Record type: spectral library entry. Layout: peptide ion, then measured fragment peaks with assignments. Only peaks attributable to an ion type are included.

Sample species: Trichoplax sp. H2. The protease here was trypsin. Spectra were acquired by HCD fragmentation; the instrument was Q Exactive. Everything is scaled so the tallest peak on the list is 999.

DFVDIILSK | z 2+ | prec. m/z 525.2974
84.082 42 Imm-K-NH3
86.097 999 Imm-L/I
88.040 36 a1
120.081 441 Imm-F
129.102 123 y1-H2O
147.113 49 y1
201.124 45 LS internal
229.117 62 DI internal
234.146 37 y2
235.107 772 a2
263.101 248 b2
342.200 39 DII internal
347.230 111 y3
688.420 175 y6
787.495 137 y7
Est. probability: 0.99

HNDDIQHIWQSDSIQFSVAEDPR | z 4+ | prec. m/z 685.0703
201.122 221 SI internal
229.116 26 DI internal
242.148 34 IQ internal
255.144 26 y2-NH3
272.170 999 y2
344.143 25 DDI internal
430.683 23 b7^2
516.239 55 y4
587.275 167 y5
644.295 26 b10^2
687.806 24 b11^2
723.300 28 b6
745.322 89 b12^2
773.374 110 y7
779.831 144 b13-H2O^2
788.839 151 b13^2
836.377 53 b14-H2O^2
909.412 63 b15^2
920.440 102 y8
973.442 67 b8
Est. probability: 0.99